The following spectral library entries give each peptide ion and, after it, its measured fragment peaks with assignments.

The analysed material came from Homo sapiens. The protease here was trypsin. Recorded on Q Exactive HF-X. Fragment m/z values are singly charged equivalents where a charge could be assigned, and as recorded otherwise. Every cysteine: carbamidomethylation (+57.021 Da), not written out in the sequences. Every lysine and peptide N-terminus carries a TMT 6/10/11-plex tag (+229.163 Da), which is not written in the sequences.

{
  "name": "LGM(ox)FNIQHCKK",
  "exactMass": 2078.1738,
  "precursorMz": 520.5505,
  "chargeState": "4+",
  "MZ": [101.071,110.071,120.081,136.076,157.133,175.119,213.099,230.170,247.197,248.181,262.119,273.212,315.260,343.254,369.217,376.276,400.276,455.319,483.314,503.286,532.324,547.312,570.840,576.372,577.411,602.387,630.383,644.383,666.385,694.379,699.404,716.430,733.534,738.447,744.425,763.401,808.423,812.488,829.513,857.510,873.499,875.505,893.565,986.538,1003.561,1030.624,1140.669,1141.657,1158.682,1168.666,1236.729,1264.727,1271.766,1281.756,1385.815,1396.781,1403.832,1841.036,1859.058,1998.159,2015.185,2078.601,2079.940,2443.377],
  "ab": [7,28,37,5,4,8,9,32,17,6,5,6,4,9,3,14,27,7,22,5,4,35,7,7,3,11,11,3,3,9,6,4,9,7,37,7,16,3,3,5,5,11,55,7,4,100,11,36,28,13,4,3,14,6,5,3,12,4,4,7,5,16,13,5],
  "ion": ["imm(Q)","imm(H)","imm(F)","","","","","cleaved tag","","","int(FN)","","a1","b1","","y1","b2","","b3-CH4SO","","","b3","","","","","b4-CH4SO","","a4","b4","","","y2","","b5-CH4SO","","b5","","","b6-CH4SO","","","y3","","","y4","","y5-NH3","y5","","","","y6","","y7","","","","","","","","",""]
}
Certainty: 99%

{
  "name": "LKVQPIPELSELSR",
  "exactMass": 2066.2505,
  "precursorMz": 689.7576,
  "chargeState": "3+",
  "MZ": [136.076,155.126,156.123,158.092,173.149,175.119,176.159,188.160,227.102,230.170,248.180,315.259,343.254,376.275,409.219,447.312,458.281,505.254,565.300,595.339,610.376,678.383,700.511,704.392,741.416,757.420,771.584,799.578,841.447,854.501,899.643,924.603,927.638,930.488,952.598,969.525,970.485,1024.692,1058.569,1071.670,1099.665,1107.691,1109.781,1116.595,1137.775,1140.625,1214.693,1222.577,1327.777,1349.821,1378.700,1430.822,1454.787,1458.817,1473.852,1610.912,1621.882,1725.930,1756.938,1839.021,1893.036,1896.047,1911.053,2068.180],
  "ab": [24,6,8,7,7,25,6,6,8,94,7,13,16,25,7,21,55,6,7,7,23,14,12,9,17,8,15,16,8,30,23,7,89,48,13,7,12,14,21,7,6,8,20,13,20,16,100,32,21,9,65,5,14,17,9,37,11,9,6,7,11,5,94,97],
  "ion": ["","","","y1-NH3","","y1","","","","cleaved tag","","a1","b1","","","","","","","","","","b2","y6","","","a3","b3","","y13-NH3(2+)","a4","","b4","y8","","","","b5","","","","","a6","","b6","y10","","","","","","","","","","","","","","","","","",""]
}
Certainty: 99%

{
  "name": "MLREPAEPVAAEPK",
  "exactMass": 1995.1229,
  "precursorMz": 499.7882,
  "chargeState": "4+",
  "MZ": [102.055,104.053,110.071,115.086,120.081,136.076,143.082,157.097,169.133,171.076,175.119,185.092,197.128,213.642,217.082,230.170,237.168,248.181,272.172,301.207,358.229,360.203,376.275,393.234,401.270,403.217,417.220,429.266,445.297,463.308,473.330,494.282,495.287,504.252,522.276,542.350,560.361,581.314,591.298,609.308,640.351,660.348,675.387,678.359,694.397,704.381,722.326,722.393,805.430,823.440,927.529,938.467,945.578,1028.577,1056.571,1153.624,1224.697,1252.692,1295.735,1323.729,1394.767,1413.905,1724.047,1995.213],
  "ab": [10,3,13,3,4,5,3,3,3,3,7,6,3,4,4,34,12,8,5,3,6,3,45,9,8,3,4,51,3,57,38,3,5,7,23,4,100,6,15,57,4,4,8,4,9,3,5,17,5,7,4,15,7,7,34,31,15,29,6,27,6,19,3,7],
  "ion": ["imm(E)","imm(M)","","","","","","","","","","","","","","cleaved tag","y2(2+)","","","","","","y1","","","","","","","","y2","","p-H2O(4+)","","","","","","","","","","","","","","","","","","b6","","","a7","b7","b8","a9","b9","a10","b10","b11","","",""]
}
Certainty: 99%